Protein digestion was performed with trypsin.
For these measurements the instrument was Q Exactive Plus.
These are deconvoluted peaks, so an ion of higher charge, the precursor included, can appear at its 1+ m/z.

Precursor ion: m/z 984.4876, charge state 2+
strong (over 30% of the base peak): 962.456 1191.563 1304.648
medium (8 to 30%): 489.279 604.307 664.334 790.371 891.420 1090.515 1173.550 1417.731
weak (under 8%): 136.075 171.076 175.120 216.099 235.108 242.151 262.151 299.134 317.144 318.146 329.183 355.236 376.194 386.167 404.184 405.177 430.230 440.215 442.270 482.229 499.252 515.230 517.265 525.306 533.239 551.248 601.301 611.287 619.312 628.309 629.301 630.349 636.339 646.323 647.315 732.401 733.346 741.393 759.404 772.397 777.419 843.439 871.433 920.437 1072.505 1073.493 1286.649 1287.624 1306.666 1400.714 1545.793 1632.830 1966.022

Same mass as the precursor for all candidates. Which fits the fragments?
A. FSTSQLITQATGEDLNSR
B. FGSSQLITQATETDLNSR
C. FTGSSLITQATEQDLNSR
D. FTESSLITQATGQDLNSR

Option A.

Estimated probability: 0.99
Peak assignments:
y11 1191.563
y12 1304.648
y9 962.456
y8 891.420
y13 1417.731
y10 1090.515
y7 790.371
y4 489.279
y11-H2O 1173.550
y5 604.307
b6 664.334
y10-NH3 1073.493
b5 551.248
b3-H2O 318.146
internal SQL 329.183
y14 1545.793
b6-H2O 646.323
internal SQ 216.099
y13-NH3 1400.714
internal TSQ-H2O 299.134
internal TSQL 430.230
b7 777.419
y3 376.194
y15 1632.830
y6 733.346
a6 636.339
y2 262.151
b5-H2O 533.239
b7-H2O 759.404
y12-NH3 1287.624
internal TSQ 317.144
y1 175.120
b2 235.108
b4-H2O 405.177
y10-H2O 1072.505
y12-H2O 1286.649
internal QL 242.151
internal SQLI 442.270
internal QLI 355.236